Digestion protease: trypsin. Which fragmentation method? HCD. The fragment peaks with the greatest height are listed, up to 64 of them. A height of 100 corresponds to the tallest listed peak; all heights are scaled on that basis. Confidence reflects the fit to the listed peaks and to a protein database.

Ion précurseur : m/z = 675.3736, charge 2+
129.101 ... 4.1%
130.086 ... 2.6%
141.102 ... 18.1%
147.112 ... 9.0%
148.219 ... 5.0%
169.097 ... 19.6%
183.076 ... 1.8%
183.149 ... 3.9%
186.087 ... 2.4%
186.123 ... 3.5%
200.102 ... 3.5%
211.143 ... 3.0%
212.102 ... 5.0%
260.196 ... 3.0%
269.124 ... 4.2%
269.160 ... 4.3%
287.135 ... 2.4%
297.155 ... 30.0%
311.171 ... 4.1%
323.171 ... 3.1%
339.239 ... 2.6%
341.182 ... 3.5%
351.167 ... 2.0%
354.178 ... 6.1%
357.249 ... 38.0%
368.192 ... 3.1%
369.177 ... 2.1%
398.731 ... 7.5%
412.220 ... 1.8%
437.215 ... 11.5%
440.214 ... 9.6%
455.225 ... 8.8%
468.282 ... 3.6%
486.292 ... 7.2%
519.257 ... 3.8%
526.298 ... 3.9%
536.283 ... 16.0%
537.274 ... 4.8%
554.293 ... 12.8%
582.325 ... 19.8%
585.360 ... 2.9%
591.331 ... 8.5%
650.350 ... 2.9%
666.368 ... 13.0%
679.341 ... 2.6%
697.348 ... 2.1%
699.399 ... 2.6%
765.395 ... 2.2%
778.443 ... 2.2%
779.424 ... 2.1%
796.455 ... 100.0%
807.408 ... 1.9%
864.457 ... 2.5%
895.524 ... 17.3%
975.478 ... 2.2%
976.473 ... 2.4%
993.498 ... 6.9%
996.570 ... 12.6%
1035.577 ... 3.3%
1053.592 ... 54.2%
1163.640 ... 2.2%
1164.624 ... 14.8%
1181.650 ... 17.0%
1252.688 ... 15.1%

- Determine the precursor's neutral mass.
  1348.733 Da. Working: subtract the proton mass 1.00728 from the m/z, then multiply by 2.

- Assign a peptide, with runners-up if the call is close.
  PAQGTVPNVEPLK
Estimated probability: 0.99

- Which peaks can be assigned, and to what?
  {"129.101": "y1-18", "130.086": "y1-17", "141.102": "a2", "147.112": "y1", "169.097": "b2", "183.149": "int PL-28", "186.087": "int QG", "200.102": "int AQ", "211.143": "int PL", "212.102": "int PN", "260.196": "y2", "269.124": "int QGT-18", "269.160": "a3", "287.135": "int QGT", "297.155": "b3", "311.171": "int VPN", "339.239": "y3-18", "354.178": "b4", "357.249": "y3", "398.731": "y7^2", "412.220": "int TVPN", "437.215": "b5-18", "440.214": "int PNVE", "455.225": "b5", "468.282": "y4-18", "486.292": "y4", "526.298": "a6", "536.283": "b6-18", "554.293": "b6", "582.325": "y11-18^2", "585.360": "y5", "591.331": "y11^2", "650.350": "int PNVEPL", "666.368": "precursor-18^2", "699.399": "y6", "765.395": "b8", "778.443": "y7-18", "779.424": "y7-17", "796.455": "y7", "864.457": "b9", "895.524": "y8", "976.473": "b10-17", "993.498": "b10", "996.570": "y9", "1035.577": "y10-18", "1053.592": "y10", "1163.640": "y11-18", "1164.624": "y11-17", "1181.650": "y11", "1252.688": "y12"}

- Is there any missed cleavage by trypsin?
  No site was missed.

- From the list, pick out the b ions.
  b2, b3, b4, b5, b6, b8, b9 and b10.